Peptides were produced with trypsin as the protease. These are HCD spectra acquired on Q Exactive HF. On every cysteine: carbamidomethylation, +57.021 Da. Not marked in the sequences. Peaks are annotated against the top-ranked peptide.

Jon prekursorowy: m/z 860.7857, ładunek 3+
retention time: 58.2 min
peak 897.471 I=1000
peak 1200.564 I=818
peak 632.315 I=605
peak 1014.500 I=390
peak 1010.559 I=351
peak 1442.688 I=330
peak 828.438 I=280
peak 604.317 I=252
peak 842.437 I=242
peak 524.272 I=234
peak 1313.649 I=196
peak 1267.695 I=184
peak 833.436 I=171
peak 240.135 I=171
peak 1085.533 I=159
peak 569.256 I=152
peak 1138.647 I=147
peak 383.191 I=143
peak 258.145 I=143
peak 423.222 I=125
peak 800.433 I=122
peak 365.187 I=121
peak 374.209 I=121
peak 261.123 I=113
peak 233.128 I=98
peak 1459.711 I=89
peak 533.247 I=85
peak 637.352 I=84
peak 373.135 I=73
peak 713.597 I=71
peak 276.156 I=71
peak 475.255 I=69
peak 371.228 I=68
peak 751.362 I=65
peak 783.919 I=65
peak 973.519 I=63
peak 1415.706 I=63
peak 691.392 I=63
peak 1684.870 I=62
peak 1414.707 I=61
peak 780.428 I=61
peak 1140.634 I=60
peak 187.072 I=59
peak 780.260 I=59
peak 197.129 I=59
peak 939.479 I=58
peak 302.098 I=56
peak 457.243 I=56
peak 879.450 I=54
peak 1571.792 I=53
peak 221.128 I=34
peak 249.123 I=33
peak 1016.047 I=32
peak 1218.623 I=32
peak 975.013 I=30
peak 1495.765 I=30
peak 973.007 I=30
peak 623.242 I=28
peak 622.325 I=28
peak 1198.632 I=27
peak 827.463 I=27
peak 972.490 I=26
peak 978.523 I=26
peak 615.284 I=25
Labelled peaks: none
Top hit: no confident match
Precursor neutral mass: 2579.335 Da